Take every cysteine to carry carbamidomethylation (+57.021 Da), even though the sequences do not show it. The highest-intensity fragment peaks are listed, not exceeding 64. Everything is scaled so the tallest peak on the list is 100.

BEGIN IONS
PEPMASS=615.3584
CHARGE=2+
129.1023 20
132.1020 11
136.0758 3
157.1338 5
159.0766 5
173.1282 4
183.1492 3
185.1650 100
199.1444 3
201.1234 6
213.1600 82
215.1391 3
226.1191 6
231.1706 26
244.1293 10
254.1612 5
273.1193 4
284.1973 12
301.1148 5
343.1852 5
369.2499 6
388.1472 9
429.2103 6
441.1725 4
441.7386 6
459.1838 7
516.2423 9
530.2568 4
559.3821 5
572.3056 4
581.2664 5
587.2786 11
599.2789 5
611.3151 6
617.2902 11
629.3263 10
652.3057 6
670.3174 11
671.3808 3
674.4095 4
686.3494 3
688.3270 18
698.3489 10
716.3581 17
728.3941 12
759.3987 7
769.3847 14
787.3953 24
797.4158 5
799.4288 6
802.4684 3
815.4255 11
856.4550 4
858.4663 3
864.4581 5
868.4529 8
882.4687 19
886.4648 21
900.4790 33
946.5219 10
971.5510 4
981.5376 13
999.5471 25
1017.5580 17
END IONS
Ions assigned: 132.1020 -> y1; 231.1706 -> y2; 559.3821 -> y5; 674.4095 -> y6; 802.4684 -> y8; 946.5219 -> y10; 1017.5580 -> y11; 213.1600 -> b2; 284.1973 -> b3; 799.4288 -> b9; 900.4790 -> b10; 999.5471 -> b11; 882.4687 -> b10-H2O; 441.7386 -> b10-H2O++; 981.5376 -> b11-H2O; 185.1650 -> a2; 971.5510 -> a11; 159.0766 -> internal AS; 173.1282 -> internal TV-CO; 199.1444 -> internal VV; 201.1234 -> internal TV; 244.1293 -> internal DK; 273.1193 -> internal ASGG; 301.1148 -> internal GGAD
Likeliest peptide: VLASGGADKTVVL (very strong, 99%)
Error: -0.4 ppm
Matched intensity: 56%
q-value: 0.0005
Residues whose order the peaks leave open: V1-L2, S4-G5, G6-A7

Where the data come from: Organism(s): Caenorhabditis elegans. Experimental condition: strain: syp-4::ha(ie29); gfp::cosa-1(meIs8); genotype: HA-tagged SYP-4, GFP-tagged COSA-1; material: meiotic nuclei from germline; time: young adult (48 hours after L1); medium: peptone-enriched nematode growth medium with E. coli OP50; treatment: bait: anti-HA antibody (SYP-4::HA); extract: anti-HA immunoprecipitation, in-gel digestion. Proteins were proteolysed with chymotrypsin.